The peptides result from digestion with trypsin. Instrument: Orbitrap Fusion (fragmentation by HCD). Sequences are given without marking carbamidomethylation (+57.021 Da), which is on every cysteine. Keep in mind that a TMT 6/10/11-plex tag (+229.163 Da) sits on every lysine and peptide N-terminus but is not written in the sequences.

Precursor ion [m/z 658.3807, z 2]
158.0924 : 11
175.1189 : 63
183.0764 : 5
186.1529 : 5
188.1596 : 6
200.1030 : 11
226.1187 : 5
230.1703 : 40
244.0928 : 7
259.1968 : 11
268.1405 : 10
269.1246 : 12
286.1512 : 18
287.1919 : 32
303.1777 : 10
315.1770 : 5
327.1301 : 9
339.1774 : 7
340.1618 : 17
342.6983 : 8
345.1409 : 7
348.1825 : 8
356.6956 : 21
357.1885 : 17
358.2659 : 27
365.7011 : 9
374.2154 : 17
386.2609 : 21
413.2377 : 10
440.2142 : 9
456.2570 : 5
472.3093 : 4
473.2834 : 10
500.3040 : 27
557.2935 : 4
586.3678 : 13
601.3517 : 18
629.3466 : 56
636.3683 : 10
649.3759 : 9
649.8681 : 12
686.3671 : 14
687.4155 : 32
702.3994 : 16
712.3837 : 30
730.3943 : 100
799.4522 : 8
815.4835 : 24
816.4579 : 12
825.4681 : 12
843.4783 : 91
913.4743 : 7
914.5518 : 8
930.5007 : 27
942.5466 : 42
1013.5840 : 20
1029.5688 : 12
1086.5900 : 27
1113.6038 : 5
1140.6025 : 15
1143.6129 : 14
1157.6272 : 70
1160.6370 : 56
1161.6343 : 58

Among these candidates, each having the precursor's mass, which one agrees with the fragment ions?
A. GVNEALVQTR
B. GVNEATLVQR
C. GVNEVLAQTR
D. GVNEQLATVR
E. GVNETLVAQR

Option E: GVNETLVAQR.

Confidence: 0.99
What each peak is: y1-NH3 at 158.09; y1 at 175.12; AQ internal at 200.10; tag ion at 230.17; NE internal at 244.09; a1 at 259.20; y2-NH3 at 286.15; b1 at 287.19; y2 at 303.18; NET-H2O internal at 327.13; NET internal at 345.14; y3-NH3 at 357.19; a2 at 358.27; y3 at 374.22; b2 at 386.26; y4-NH3 at 456.26; a3 at 472.31; y4 at 473.28; b3 at 500.30; y5 at 586.37; a4 at 601.35; b4 at 629.35; p-H2O++ at 649.38; p-NH3++ at 649.87; y6 at 687.42; a5 at 702.40; b5-H2O at 712.38; b5 at 730.39; a6 at 815.48; y7 at 816.46; b6-H2O at 825.47; b6 at 843.48; y8-NH3 at 913.47; a7 at 914.55; y8 at 930.50; b7 at 942.55; b8 at 1013.58; y9 at 1029.57